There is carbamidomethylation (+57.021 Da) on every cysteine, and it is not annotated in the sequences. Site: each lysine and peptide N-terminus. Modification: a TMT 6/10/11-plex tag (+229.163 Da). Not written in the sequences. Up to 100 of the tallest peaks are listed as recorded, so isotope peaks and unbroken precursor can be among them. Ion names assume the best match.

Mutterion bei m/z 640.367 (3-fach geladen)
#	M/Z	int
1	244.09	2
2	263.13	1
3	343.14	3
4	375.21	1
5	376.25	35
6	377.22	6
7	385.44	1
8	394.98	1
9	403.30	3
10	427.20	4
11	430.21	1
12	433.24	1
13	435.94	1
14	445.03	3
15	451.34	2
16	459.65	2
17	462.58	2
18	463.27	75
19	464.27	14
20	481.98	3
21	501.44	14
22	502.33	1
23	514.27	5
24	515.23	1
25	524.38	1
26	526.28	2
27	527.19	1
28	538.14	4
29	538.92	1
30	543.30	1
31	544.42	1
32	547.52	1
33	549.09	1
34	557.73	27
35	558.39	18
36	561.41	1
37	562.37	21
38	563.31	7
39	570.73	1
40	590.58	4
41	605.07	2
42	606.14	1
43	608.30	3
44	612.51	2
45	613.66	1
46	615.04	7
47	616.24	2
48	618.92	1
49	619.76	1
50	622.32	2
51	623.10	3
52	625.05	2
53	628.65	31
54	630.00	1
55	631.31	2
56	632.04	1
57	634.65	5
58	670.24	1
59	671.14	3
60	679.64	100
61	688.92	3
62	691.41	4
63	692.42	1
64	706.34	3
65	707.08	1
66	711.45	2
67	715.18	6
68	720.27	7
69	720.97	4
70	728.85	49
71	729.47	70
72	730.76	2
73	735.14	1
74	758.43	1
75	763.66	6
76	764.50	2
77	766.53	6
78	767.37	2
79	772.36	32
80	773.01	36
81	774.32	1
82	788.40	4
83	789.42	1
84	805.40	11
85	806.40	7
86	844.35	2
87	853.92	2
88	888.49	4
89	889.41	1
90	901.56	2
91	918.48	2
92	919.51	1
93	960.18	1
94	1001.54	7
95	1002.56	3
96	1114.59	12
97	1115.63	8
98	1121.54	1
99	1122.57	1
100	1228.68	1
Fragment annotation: 376.25 y1 +K, 463.27 y2 +S, 562.37 y3 +V, 691.41 y4 +E, 805.40 y5 +N, 403.30 y5 2+, 514.27 b3 +GQV, 888.49 b7, 1001.54 b8 +L, 501.44 b8 2+, 1114.59 b9 +I, 557.73 b9 2+, 679.64 b11 2+ +NE, 728.85 b12 2+ +V, 772.36 b13 2+ +S, 788.40 y5-NH3, 377.22 y1 isotope, 464.27 y2 isotope, 515.23 b3 isotope, 563.31 y3 isotope, 692.42 y4 isotope, 789.42 y5-NH3 isotope, 806.40 y5 isotope, 889.41 b7 isotope, 1002.56 b8 isotope, 1115.63 b9 isotope
Rank 1: GQVTGTDLINEVSK 0.99
Modifications: only the fixed ones
Chemical formula: C77[13C]8H145N19[15N]2O28
Bonds covered: 8 of 13
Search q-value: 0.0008
Protein's organism: Rattus norvegicus
Stretches of unproven order: G1-V3, T4-D7

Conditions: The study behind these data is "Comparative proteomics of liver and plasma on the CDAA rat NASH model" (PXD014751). Sample origin: Rattus norvegicus. Sample details: strain: Han Wistar (RjHan:WI); time: 12 weeks on diet; diet: CDAA and CSAA animals mixed in one TMT plex. Proteins were proteolysed with trypsin. Instrument: Orbitrap Fusion Lumos, CID. Low-resolution MS/MS; allow 0.5 m/z on fragment masses.